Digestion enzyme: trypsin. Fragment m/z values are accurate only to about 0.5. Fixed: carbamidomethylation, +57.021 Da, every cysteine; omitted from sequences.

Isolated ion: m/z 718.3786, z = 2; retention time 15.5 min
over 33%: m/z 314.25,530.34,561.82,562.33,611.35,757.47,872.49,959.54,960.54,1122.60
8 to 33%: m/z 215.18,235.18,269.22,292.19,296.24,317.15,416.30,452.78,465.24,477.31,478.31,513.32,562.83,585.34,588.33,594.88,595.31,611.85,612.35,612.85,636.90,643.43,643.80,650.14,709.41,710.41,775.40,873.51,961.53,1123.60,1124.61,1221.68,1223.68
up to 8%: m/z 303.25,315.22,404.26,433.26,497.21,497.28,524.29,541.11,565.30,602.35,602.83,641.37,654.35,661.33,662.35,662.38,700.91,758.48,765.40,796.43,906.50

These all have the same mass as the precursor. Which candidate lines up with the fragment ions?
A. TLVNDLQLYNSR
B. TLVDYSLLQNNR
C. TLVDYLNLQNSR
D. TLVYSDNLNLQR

TLVYSDNLNLQR, candidate D. Tally of matched b and y ions: 6 for A, 7 for B, 6 for C and 15 for D.

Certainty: 99%
Peak annotations:
  215.18 b2
  296.24 b3-H2O
  303.25 y2
  314.25 b3
  416.30 y3
  477.31 b4
  513.32 y4-NH3
  530.34 y4
  561.82 y9++
  602.35 y10-H2O++
  611.35 y10++
  643.43 y5
  661.33 b6-H2O
  709.41 precursor-H2O++
  757.47 y6
  758.48 y6 iso1
  765.40 a7
  775.40 b7-H2O
  872.49 y7
  873.51 y7 iso1
  906.50 b8
  959.54 y8
  960.54 y8 iso1
  1122.60 y9
  1123.60 y9 iso1
  1221.68 y10